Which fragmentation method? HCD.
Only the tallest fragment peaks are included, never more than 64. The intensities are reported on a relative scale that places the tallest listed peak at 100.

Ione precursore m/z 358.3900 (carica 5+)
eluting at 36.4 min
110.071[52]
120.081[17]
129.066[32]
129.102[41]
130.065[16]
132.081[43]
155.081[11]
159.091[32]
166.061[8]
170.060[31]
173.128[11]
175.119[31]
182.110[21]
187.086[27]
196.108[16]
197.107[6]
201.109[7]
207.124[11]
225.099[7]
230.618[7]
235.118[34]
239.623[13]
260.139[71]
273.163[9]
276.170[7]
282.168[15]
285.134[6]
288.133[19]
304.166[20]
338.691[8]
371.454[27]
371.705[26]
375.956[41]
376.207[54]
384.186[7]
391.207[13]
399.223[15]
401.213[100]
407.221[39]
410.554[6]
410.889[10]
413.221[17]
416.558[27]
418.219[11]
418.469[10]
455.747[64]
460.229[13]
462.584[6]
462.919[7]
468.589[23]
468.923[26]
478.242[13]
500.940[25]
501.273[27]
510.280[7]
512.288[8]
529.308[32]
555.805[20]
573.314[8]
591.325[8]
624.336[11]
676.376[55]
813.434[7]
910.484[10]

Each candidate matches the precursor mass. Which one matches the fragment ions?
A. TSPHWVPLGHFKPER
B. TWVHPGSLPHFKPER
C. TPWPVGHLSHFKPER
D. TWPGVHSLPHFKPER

Chosen: D (TWPGVHSLPHFKPER). Per candidate, the matched b and y ions number 9 for A, 15 for B, 10 for C and 17 for D.

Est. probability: 0.90
Peak identities: 401.21 y3, 260.14 a2, 455.75 y7(2+), 676.38 y5, 110.07 immonium H, 407.22 y6(2+), 235.12 internal-PH, 529.31 y4, 159.09 immonium W, 175.12 y1, 501.27 y13(3+) 13C, 416.56 y10(3+), 468.92 y12(3+) 13C, 500.94 y13(3+), 468.59 y12(3+), 555.81 y9(2+), 288.13 b2, 120.08 immonium F, 391.21 internal-PGVH, 478.24 internal-PGVHS, 624.34 y10(2+), 155.08 internal-PG, 207.12 internal-PH-CO, 910.48 y7, 591.33 internal-PGVHSL, 338.69 y5(2+), 512.29 y8(2+), 276.17 internal-FK, 201.11 y3(2+), 225.10 internal-HS, 813.43 y6, 510.28 internal-PHFK, 384.19 y3-NH3, 285.13 internal-HF